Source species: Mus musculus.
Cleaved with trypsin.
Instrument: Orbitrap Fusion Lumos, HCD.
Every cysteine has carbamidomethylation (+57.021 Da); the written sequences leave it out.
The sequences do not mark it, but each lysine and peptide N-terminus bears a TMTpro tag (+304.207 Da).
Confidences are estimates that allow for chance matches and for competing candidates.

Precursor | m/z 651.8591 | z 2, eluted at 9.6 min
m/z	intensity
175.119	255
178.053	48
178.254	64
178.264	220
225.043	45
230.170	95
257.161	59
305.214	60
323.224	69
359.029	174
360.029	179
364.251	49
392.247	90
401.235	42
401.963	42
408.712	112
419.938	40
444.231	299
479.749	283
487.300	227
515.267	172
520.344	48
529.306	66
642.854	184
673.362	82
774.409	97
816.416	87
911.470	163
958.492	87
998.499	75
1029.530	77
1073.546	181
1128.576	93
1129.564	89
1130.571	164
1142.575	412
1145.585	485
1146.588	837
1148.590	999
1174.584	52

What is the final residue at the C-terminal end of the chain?
R = arginine.

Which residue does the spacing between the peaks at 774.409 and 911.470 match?
Here the gap is 137.061, a match for histidine (H) with its residue mass of 137.059.

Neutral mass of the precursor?
Subtract 1.00728 from the m/z and multiply the result by 2: 1301.704 Da.

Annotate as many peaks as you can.
| m/z | ion |
|---|---|
| 175.119 | y1 |
| 487.300 | y5 |
| 673.362 | y7 |
| 774.409 | y8 |
| 911.470 | y9 |
| 392.247 | b1 |
| 529.306 | b2 |
| 816.416 | b5 |
| 408.712 | b5^2 |
| 444.231 | b6^2 |
| 958.492 | b7 |
| 479.749 | b7^2 |
| 1029.530 | b8 |
| 515.267 | b8^2 |
| 257.161 | y2-NH3 |
| 364.251 | a1 |
| 642.854 | p-H2O^2 |
| 305.214 | whole tag |

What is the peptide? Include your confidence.
SHTGEAAAVR
P(correct): 99%

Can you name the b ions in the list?
b1, b2, b5, b6, b7 and b8.

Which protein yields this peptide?
Bcl-2-like protein 13 (Bcl2l13, P59017), residues 387 to 396.

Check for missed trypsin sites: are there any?
There are none.

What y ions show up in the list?
y1, y5, y7, y8 and y9.